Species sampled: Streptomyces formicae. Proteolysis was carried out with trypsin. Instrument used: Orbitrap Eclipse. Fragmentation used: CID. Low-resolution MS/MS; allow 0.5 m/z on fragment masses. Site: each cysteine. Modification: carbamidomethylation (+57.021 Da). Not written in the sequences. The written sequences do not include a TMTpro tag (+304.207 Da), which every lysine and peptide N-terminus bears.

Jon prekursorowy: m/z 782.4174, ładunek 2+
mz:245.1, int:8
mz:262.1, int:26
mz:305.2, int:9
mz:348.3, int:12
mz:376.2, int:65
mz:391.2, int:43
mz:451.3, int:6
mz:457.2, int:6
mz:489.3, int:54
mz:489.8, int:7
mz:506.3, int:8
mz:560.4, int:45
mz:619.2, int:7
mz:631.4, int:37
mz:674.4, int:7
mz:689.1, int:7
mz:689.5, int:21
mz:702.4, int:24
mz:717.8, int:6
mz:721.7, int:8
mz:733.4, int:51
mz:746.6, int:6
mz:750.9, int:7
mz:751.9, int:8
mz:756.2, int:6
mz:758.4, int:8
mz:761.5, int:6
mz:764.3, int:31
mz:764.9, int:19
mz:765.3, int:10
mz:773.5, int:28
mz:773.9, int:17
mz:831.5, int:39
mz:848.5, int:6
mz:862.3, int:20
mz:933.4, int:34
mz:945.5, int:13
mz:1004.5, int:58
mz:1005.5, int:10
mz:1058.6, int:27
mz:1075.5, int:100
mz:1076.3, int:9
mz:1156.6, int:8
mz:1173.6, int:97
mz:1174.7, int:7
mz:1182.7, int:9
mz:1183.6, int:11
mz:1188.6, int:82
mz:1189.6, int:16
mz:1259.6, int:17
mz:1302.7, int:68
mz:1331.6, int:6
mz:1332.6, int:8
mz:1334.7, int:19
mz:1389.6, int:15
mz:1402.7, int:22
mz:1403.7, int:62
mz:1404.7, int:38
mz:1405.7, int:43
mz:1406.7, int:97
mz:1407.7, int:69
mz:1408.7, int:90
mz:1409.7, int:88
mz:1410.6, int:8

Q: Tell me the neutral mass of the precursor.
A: Taking the proton mass 1.00728 off the m/z and then multiplying by 2 gives 1562.820 Da.

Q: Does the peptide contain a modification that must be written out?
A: None.

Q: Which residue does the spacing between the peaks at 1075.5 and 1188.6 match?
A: With a residue mass of 113.1, leucine or isoleucine (L/I) matches the gap of 113.1.

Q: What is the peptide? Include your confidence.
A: ALAAAENLDESR - 99%

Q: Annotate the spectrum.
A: 262.1 (y2) | 391.2 (y3) | 506.3 (y4) | 619.2 (y5) | 733.4 (y6) | 862.3 (y7) | 933.4 (y8) | 1004.5 (y9) | 1075.5 (y10) | 1188.6 (y11) | 376.2 (b1) | 489.3 (b2) | 560.4 (b3) | 631.4 (b4) | 702.4 (b5) | 831.5 (b6) | 945.5 (b7) | 1058.6 (b8) | 1173.6 (b9) | 1302.7 (b10) | 1389.6 (b11) | 245.1 (y2-17) | 1156.6 (b9-17) | 348.3 (a1) | 674.4 (a5) | 773.5 (precursor-18^2+) | 1005.5 (y9 isotope) | 1076.3 (y10 isotope) | 1174.7 (b9 isotope) | 1189.6 (y11 isotope)

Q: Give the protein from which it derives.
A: Arsenical pump-driving ATPase (KY5_4332c, A0A291QC27), residues 321 to 332.